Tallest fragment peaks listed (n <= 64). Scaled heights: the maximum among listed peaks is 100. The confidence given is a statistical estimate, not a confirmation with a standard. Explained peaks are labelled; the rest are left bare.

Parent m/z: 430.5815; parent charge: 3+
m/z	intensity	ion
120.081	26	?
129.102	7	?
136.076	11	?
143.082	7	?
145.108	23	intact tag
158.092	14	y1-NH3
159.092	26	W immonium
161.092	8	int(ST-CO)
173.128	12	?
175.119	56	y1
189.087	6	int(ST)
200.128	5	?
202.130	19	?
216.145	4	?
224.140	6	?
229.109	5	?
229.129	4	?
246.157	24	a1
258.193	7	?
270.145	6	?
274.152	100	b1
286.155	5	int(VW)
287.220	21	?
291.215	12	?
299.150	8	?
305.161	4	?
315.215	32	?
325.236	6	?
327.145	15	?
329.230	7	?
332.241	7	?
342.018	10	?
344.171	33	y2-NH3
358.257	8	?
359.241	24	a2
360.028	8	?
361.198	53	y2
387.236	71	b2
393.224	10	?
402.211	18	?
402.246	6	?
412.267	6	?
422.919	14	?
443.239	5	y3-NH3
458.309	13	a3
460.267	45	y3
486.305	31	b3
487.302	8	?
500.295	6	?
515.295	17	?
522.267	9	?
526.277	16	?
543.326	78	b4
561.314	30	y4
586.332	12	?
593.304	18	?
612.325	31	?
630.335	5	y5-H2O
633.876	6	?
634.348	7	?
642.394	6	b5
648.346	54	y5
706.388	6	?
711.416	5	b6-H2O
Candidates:
1. [+144.1021]-EIVGVSTVWR (0.99)
Matched intensity: 61% | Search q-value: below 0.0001 | Measured neutral mass: 1288.723 Da | Residues the ladder does not order: none

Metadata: Taxonomy: Mus musculus. Sample details: material: sperm; itraq mix: Cmtm4 knockout and wild type. Cleavage enzyme: trypsin. Measurements were performed with Q Exactive as the instrument.